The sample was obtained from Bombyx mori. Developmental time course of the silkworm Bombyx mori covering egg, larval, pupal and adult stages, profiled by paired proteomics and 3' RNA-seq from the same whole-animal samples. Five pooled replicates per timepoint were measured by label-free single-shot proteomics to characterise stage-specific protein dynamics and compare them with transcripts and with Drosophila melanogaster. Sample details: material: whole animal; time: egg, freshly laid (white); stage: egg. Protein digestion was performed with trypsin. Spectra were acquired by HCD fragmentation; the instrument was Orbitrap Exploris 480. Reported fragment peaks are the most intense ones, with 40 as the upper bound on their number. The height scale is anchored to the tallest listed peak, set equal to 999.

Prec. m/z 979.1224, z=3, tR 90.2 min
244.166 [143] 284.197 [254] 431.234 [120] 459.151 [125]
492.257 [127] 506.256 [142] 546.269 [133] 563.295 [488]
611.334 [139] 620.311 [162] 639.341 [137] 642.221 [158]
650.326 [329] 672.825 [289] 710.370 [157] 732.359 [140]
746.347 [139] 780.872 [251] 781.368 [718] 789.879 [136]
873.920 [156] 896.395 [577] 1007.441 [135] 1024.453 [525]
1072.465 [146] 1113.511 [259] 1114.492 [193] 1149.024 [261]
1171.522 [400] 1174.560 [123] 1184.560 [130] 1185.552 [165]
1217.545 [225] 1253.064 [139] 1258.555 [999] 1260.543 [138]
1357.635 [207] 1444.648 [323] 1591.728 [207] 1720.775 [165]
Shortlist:
1) AIVM[Oxidation]AHAPDH[Carbamidomethyl]VEFSVSFQDMSPQYR, probability 60%
2) AIVM[Oxidation]AHAPD[Carbamidomethyl]HVEFSVSFQDMSPQYR, probability 10%
The doubt is over which residue is modified.
Observed mass: 2934.345 Da
Assigned peaks under the best match: 563.295 [y4], 650.326 [y5], 781.368 [y6], 896.395 [y7], 1024.453 [y8], 1171.522 [y9], 1258.555 [y10], 1357.635 [y11], 1444.648 [y12], 1591.728 [y13], 1720.775 [y14], 1113.511 [y18++], 1149.024 [y19++], 1217.545 [y20++], 1253.064 [y21++], 284.197 [b3], 431.234 [b4], 710.370 [b7], 672.825 [b12++], 746.347 [b13++], 789.879 [b14++], 546.269 [y4-NH3], 780.872 [b14-H2O++], 873.920 [b16-H2O++]